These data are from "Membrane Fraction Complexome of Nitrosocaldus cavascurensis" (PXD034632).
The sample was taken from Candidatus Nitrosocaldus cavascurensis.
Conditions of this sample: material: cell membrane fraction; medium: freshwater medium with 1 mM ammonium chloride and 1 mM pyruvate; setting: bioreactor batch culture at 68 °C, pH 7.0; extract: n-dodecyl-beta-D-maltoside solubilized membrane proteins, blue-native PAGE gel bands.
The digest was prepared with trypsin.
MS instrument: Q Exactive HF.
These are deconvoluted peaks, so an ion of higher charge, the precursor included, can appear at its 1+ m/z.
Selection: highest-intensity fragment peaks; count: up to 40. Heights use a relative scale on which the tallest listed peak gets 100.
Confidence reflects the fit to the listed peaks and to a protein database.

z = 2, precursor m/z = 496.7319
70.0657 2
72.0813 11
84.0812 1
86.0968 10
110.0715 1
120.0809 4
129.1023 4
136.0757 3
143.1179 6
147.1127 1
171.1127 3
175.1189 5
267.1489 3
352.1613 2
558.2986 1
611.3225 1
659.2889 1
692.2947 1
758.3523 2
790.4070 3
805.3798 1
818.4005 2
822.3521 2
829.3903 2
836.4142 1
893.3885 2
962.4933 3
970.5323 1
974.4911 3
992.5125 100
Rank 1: VAYMM(ox)AYK - 55%; else VAYM(ox)MAYK - 45%
The fragments leave the site open.
Source protein: Nickel pincer cofactor biosynthesis protein LarC (NCAV_1612, A0A2K5AT11)
Location: 402-409
Labelled peaks, assuming the first:
  72.08 immonium V
  84.08 immonium K-NH3
  129.10 y1-H2O
  136.08 immonium Y
  143.12 a2
  147.11 y1
  171.11 b2
  659.29 y5
  758.35 y6-CH4SO
  822.35 y6
  829.39 y7-CH4SO
  893.39 y7